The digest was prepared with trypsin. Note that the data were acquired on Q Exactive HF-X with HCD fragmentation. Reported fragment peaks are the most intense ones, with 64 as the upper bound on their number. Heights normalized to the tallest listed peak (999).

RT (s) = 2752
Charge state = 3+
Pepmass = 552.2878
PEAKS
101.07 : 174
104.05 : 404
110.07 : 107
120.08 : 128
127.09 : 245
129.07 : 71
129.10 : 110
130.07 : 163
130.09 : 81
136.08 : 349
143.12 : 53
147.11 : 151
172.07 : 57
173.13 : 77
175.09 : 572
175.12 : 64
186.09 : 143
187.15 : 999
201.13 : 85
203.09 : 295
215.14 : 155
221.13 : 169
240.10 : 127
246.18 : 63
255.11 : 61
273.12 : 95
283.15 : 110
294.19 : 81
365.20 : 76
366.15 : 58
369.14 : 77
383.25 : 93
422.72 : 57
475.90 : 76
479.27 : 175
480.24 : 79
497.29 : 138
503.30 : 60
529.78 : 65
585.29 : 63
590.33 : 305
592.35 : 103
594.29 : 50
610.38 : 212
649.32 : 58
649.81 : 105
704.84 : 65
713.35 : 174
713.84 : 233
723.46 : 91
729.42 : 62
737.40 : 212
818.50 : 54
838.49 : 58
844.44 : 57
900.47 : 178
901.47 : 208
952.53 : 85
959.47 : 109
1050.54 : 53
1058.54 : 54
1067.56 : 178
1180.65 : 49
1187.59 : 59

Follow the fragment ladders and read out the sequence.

The precursor at m/z 552.2878 with charge 3+ has a neutral mass of 1653.842 Da.

y-ion ladder, read starting at the C-terminus, from H2O plus a proton (19.018):
y1 147.11: +128.09 = K
y2 246.18: +99.07 = V
y3 383.25: +137.07 = H
y4 497.29: +114.04 = N
y5 610.38: +113.09 = L/I
y6 723.46: +113.08 = L/I
y7 838.49: +115.03 = D
y8 952.53: +114.04 = N
y9 1067.56: +115.03 = D
y10 1180.65: +113.09 = L/I
From the final y ion to the full peptide (MH+): 474.20 = residues left unassigned

From these steps alone: [474.20]LDNDLLNHVK. Any L could be I.

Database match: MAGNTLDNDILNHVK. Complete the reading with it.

Gap 474.20 -> MAGNT (474.190)
Peptide mass: 1653.814 Da (calculated).

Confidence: 99%
Ion assignments: 147.11 = y1 | 246.18 = y2 | 383.25 = y3 | 497.29 = y4 | 610.38 = y5 | 723.46 = y6 | 838.49 = y7 | 952.53 = y8 | 1067.56 = y9 | 1180.65 = y10 | 203.09 = b2 | 129.10 = y1-H2O | 130.09 = y1-NH3 | 1050.54 = y9-NH3 | 175.09 = a2 | 255.11 = int(GNT-H2O) | 273.12 = int(GNT) | 104.05 = M immonium | 110.07 = H immonium